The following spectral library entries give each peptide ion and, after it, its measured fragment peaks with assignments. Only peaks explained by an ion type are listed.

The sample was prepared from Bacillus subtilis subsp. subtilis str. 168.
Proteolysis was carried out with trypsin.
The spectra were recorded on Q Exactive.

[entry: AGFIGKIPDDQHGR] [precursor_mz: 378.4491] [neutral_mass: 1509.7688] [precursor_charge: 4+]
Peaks
101.071	9 [a2];
110.072	100 [immonium H];
112.087	12 [immonium R-NH3];
120.081	96 [immonium F];
129.066	60 [b2];
232.141	10 [y2];
299.208	9 [int(IGK)];
369.199	8 [y3];
412.290	6 [int(IGKI)];
412.687	6 [y7++];
497.259	6 [y4];
612.292	8 [y5];
727.315	6 [y6]
END
Assignment confidence: 0.99

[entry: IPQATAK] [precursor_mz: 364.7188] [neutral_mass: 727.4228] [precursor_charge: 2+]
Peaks
129.103	9 [y1-H2O];
130.087	6 [y1-NH3];
147.113	10 [y1];
183.149	2 [a2];
198.124	2 [int(PQ-CO)];
211.144	2 [b2];
218.151	4 [y2];
226.119	11 [int(PQ)];
297.158	6 [int(PQA)];
299.171	2 [y6-H2O++];
319.198	3 [y3];
390.235	11 [y4];
398.205	2 [int(PQAT)];
469.241	3 [int(PQATA)];
500.286	2 [y5-H2O];
597.336	2 [y6-H2O];
598.318	9 [y6-NH3];
615.347	100 [y6]
END
Assignment confidence: 0.99

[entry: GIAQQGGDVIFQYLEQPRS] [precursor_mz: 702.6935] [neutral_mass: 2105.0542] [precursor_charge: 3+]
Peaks
101.072	9 [immonium Q];
102.056	4 [immonium E];
120.081	100 [immonium F];
136.076	65 [immonium Y];
143.118	16 [a2];
171.113	14 [b2];
200.104	6 [int(AQ)];
215.139	5 [int(LE-CO)];
242.151	4 [b3];
243.136	7 [int(LE)];
276.133	13 [int(FQ)];
329.146	5 [int(GGDV)];
342.178	5 [y3-NH3];
358.136	4 [int(QGGD)];
359.204	29 [y3];
370.207	3 [b4];
487.263	24 [y4];
498.265	3 [b5];
501.756	5 [y8-H2O++];
616.305	34 [y5];
727.340	4 [b8];
729.391	28 [y6];
808.393	4 [b9-H2O];
809.383	4 [b9-NH3];
826.408	15 [b9];
892.453	48 [y7];
939.486	8 [b10];
1003.491	8 [y8-NH3];
1020.510	11 [y8];
1167.576	18 [y9]
END
Assignment confidence: 0.99